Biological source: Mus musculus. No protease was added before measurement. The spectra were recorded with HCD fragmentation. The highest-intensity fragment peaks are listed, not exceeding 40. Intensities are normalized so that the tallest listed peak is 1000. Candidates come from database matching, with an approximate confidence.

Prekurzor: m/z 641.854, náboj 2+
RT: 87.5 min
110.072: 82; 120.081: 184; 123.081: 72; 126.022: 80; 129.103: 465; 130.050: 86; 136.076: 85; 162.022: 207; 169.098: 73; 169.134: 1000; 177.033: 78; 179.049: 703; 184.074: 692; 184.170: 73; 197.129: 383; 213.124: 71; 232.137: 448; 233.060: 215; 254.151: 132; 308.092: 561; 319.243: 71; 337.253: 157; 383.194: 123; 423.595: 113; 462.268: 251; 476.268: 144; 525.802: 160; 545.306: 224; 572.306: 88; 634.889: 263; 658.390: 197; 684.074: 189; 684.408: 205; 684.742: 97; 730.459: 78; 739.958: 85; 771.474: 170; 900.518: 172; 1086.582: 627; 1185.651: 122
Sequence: PVGEELLGRVVD (very high, 99%)
Modified residues: none
Formula: C56H95N15O19
Intensity explained: 37%
Protein: ATP synthase F(1) complex subunit alpha, mitochondrial (Atp5f1a, Q03265)
Species: Mus musculus
Neutral mass: 1281.693 Da
What each peak is:
ion	m/z
a2	169.13
b2	197.13
b3	254.15
b4	383.19
b9^2+	476.27
b10^2+	525.80
y5	545.31
y6	658.39
y7	771.47
y8	900.52
y10	1086.58
y11	1185.65